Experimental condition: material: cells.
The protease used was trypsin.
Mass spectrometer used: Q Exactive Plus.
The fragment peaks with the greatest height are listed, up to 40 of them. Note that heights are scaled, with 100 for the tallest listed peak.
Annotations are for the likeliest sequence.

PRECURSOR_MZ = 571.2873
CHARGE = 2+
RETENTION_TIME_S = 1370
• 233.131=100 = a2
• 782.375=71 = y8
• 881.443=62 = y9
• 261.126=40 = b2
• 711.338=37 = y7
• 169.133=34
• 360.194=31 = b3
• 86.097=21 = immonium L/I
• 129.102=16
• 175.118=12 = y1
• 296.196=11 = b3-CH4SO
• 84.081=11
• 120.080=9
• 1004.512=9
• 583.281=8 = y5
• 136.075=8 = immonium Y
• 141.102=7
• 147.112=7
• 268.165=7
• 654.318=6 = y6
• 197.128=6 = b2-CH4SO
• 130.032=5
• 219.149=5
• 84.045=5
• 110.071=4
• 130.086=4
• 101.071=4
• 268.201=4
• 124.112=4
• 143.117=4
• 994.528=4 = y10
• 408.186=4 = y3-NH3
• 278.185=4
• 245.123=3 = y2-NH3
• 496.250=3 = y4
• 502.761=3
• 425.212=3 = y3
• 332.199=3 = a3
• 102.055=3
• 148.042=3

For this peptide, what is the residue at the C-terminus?
Arginine, R.

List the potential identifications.
M[+15.9949]IVAGASAYSR
Estimated confidence: confident, 99%